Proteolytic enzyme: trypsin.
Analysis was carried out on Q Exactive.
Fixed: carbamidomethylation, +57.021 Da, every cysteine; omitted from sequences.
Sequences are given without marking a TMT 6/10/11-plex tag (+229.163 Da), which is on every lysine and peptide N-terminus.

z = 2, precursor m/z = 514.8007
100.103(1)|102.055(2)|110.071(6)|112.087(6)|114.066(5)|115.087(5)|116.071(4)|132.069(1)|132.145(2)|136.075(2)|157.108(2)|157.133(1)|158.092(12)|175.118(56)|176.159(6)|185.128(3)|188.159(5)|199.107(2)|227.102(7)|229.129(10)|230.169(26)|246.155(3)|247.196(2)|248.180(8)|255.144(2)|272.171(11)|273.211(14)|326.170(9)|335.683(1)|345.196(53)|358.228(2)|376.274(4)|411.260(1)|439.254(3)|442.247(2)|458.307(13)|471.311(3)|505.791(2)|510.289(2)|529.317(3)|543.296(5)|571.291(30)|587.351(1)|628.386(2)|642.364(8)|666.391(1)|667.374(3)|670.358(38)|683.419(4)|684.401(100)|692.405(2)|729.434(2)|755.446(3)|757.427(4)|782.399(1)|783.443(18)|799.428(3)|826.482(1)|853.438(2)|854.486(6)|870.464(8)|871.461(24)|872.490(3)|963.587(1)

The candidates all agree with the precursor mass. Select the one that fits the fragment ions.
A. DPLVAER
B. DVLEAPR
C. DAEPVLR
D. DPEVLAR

D, which is DPEVLAR. Totals of matched b and y ions: 6 for A, 6 for B, 4 for C and 11 for D.

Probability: 99%
Peak assignments:
mz,ion
102.055,imm E
112.087,imm R-NH3
157.108,y1-H2O
157.133,int(LA-CO)
158.092,y1-NH3
175.118,y1
185.128,int(LA)
199.107,int(PE-CO)
227.102,int(PE)
229.129,y2-NH3
230.169,tag ion
246.155,y2
326.170,int(PEV)
345.196,b1
439.254,int(PEVL)
442.247,b2
458.307,y4
505.791,p-H2O²⁺
510.289,int(PEVLA)
543.296,a3
571.291,b3
587.351,y5
642.364,a4
666.391,y6-H2O
667.374,y6-NH3
670.358,b4
684.401,y6
755.446,a5
783.443,b5
826.482,a6
854.486,b6